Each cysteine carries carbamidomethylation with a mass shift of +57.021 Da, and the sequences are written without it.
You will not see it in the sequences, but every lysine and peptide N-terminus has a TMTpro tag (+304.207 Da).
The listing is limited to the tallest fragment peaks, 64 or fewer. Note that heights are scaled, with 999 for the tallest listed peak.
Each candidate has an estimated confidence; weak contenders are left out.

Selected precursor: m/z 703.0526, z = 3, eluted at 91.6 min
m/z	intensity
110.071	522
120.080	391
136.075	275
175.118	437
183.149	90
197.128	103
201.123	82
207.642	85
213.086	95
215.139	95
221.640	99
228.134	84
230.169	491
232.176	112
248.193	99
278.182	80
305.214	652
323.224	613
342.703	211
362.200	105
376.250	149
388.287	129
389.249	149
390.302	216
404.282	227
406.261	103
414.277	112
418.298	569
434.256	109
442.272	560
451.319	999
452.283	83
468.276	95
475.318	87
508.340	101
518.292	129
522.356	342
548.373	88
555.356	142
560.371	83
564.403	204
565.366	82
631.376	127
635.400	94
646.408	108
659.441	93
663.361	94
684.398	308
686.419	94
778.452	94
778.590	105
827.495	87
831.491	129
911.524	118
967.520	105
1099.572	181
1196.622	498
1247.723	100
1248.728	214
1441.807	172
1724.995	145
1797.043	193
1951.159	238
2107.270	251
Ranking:
- HLEINPDH[Oxidation]SIIETLR, probability 75%
- something else, probability 25%
Precursor neutral mass: 2106.136 Da
Annotated peaks: 305.21 = intact tag | 442.27 = b1 | 110.07 = Imm-H | 1196.62 = y10 | 175.12 = y1 | 684.40 = b3 | 342.70 = b3^2 | 1099.57 = y9 | 389.25 = y3 | 555.36 = b2 | 518.29 = y4 | 831.49 = y7 | 631.38 = y5 | 911.52 = b5 | 414.28 = a1 | 967.52 = y8-NH3 | 221.64 = b1^2 | 278.18 = b2^2

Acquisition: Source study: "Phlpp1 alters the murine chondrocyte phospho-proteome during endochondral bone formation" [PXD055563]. The sample was sourced from Mus musculus. Recorded for this sample: material: chondrocytes; extract: total protein (unenriched); fraction: 11. The protease used was trypsin. These spectra were measured on Orbitrap Fusion Lumos.